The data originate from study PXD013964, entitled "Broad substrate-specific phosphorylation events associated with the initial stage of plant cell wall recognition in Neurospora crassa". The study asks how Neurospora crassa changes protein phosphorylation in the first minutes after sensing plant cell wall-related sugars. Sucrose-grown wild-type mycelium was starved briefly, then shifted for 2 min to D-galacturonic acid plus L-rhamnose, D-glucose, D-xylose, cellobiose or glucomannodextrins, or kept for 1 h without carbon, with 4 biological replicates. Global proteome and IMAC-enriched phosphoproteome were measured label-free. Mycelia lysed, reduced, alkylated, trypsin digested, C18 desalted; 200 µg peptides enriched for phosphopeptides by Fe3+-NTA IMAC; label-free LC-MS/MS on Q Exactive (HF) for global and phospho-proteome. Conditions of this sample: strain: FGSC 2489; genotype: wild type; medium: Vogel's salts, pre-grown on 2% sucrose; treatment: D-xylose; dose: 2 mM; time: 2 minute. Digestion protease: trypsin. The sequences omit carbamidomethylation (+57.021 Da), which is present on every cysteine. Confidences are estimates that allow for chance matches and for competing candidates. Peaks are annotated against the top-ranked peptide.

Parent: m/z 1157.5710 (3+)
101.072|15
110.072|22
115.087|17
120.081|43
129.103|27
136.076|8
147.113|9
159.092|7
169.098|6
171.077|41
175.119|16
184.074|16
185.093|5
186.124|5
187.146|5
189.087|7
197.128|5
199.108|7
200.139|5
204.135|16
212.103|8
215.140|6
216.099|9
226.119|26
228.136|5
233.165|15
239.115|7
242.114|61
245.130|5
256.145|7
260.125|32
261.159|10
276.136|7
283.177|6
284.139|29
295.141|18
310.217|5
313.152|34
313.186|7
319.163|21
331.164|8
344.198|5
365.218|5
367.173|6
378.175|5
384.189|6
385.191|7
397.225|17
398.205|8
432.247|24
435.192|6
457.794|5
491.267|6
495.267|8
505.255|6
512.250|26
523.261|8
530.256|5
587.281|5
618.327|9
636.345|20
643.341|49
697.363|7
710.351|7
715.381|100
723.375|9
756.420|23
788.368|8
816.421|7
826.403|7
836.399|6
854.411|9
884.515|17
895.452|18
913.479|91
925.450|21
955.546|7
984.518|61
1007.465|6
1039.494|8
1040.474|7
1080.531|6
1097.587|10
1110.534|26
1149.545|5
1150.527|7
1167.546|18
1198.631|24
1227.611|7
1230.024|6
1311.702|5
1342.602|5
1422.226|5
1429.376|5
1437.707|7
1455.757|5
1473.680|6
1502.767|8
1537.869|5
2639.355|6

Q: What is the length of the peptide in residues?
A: The peptide has 34 residues.

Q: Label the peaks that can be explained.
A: 147.113 y1 +K, 204.135 y2 +G, 319.163 y3 +D, 432.247 y4 +L, 618.327 y5 +W, 715.381 y6 +P, 816.421 y7 +T, 913.479 y8 +P, 984.518 y9 +A, 1097.587 y10 +L, 1198.631 y11 +T, 239.115 b2 +HT, 367.173 b4 +GA, 523.261 b6 +GV, 636.345 b7 +L, 723.375 b8 +S, 854.411 b9 +M, 925.450 b10 +A, 1039.494 b11 +N, 1110.534 b12 +A, 1167.546 b13 +G, 129.103 y1-H2O, 186.124 y2-H2O, 697.363 y6-H2O, 895.452 y8-H2O, 505.255 b6-H2O, 836.399 b9-H2O, 1149.545 b13-H2O, 1150.527 b13-NH3, 788.368 b17-H2O++, 495.267 a6, 169.098 int AP, 197.128 int IT-H2O, 199.108 int PT, 212.103 int PN, 215.140 int IT, 216.099 int NT, 226.119 int AGP, 228.136 int AGV, 233.165 int FI-CO, 256.145 int PW-CO, 261.159 int FI, 276.136 int QF, 284.139 int PW, 295.141 int FF, 313.152 int PNT, 397.225 int PWL, 512.250 int PWLD, 710.351 int PTPWLD, 101.072 imm(Q), 110.072 imm(H), 120.081 imm(F), 159.092 imm(W)

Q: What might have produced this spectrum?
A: HTGAGVLSMANAGPNTNGSQFFITLAPTPWLDGK [near certain, 99%]

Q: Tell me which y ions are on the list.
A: y1, y2, y3, y4, y5, y6, y7, y8, y9, y10 and y11.